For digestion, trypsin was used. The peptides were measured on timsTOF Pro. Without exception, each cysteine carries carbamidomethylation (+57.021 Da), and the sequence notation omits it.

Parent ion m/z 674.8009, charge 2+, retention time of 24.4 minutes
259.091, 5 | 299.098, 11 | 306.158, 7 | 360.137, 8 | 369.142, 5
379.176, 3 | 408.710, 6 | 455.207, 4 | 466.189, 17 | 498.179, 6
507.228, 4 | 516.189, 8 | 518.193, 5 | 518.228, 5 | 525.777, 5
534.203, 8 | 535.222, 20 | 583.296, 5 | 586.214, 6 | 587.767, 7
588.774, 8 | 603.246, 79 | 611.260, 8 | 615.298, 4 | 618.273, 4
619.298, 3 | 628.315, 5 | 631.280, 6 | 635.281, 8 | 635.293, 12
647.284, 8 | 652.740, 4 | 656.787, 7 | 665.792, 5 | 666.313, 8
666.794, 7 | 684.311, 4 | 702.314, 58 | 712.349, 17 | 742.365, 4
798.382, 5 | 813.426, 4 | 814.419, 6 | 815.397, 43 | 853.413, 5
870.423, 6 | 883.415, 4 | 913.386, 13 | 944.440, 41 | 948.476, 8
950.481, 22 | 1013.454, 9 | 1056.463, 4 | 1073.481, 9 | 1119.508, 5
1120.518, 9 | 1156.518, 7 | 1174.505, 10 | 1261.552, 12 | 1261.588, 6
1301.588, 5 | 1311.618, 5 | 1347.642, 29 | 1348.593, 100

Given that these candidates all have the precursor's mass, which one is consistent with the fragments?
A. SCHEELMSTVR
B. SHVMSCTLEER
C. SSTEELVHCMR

Answer: C

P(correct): 0.99
Interpreted peaks: 306.158 is y2, 466.189 is y3, 603.246 is y4, 702.314 is y5, 815.397 is y6, 944.440 is y7, 1073.481 is y8, 587.767 is y9^2, 1261.552 is y10, 631.280 is y10^2, 534.203 is b5, 647.284 is b6, 883.415 is b8, 586.214 is y4-NH3, 1056.463 is y8-NH3, 1156.518 is y9-H2O, 516.189 is b5-H2O, 665.792 is p-H2O^2, 1348.593 is p, 259.091 is EE internal, 360.137 is TEE internal